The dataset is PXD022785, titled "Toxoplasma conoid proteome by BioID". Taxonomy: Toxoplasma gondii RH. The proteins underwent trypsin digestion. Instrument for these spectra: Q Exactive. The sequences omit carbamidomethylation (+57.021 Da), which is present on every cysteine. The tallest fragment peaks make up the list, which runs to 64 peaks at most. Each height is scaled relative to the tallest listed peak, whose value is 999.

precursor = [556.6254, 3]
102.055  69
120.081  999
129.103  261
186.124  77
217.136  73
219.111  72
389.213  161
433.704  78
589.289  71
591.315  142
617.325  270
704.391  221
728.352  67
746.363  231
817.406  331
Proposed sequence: GKEYLLFAEDINQK
Confidence in the match: 99%
Modified residues: none
Molecular formula: C76H118N18O24
Theoretical neutral mass: 1666.8566 Da
Intensity explained: 93%
Bonds covered: 7 of 13
Precursor neutral mass: 1666.854 Da
Order not shown by the fragments: G1-K2, E3-L5, D10-I11, N12-K14
Fragment ions:
102.055  69 Imm-E
120.081  999 Imm-F
129.103  261 y1-H2O
186.124  77 b2
217.136  73 n/a
219.111  72 FA internal
389.213  161 y3
433.704  78 n/a
589.289  71 n/a
591.315  142 b5
617.325  270 y5
704.391  221 b6
728.352  67 y6-H2O
746.363  231 y6
817.406  331 y7